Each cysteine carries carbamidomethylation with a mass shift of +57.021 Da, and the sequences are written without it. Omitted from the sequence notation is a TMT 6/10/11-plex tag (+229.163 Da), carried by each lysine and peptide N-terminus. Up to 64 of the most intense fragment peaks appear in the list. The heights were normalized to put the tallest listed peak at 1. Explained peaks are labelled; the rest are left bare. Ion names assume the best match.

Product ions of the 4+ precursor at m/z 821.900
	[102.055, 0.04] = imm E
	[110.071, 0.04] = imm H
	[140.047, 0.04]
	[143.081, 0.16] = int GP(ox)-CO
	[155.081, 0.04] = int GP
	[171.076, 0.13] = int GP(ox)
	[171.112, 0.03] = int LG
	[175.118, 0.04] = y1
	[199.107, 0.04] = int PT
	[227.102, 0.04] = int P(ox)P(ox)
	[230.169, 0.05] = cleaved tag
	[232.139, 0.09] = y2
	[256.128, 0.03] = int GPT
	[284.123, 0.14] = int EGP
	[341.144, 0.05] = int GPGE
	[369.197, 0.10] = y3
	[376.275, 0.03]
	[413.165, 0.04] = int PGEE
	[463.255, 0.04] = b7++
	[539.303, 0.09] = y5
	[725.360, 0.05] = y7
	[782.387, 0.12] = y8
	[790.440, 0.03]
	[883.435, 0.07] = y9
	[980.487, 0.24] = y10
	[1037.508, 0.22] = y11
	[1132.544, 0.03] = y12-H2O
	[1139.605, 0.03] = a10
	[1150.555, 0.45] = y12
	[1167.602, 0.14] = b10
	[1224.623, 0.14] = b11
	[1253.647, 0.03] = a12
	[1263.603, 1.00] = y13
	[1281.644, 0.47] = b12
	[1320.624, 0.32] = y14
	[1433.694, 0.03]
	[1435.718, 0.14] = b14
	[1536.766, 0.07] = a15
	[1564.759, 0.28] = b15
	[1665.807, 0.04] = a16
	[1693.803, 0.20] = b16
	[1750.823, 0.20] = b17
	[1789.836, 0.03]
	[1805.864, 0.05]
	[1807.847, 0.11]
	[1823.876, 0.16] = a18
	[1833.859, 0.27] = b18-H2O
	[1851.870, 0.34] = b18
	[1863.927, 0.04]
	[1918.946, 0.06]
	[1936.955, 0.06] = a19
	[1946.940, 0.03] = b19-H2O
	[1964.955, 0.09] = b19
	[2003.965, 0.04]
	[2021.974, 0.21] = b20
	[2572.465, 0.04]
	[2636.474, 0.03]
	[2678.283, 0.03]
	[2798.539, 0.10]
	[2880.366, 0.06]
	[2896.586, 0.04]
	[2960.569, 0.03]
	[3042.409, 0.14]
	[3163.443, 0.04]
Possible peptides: {"RGQEGPAGGQGGPGEEGTLGP(ox)P(ox)GPTGGEGLHGR": 0.75}
Observed mass: 3283.571 Da

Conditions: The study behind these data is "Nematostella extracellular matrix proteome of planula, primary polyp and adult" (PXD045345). organism=Nematostella vectensis. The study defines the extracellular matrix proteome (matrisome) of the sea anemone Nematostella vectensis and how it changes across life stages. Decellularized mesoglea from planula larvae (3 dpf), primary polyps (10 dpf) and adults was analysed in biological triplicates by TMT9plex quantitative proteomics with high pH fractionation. Sample details: material: decellularized mesoglea (extracellular matrix). Enzyme: trypsin. Spectrometer: Q Exactive.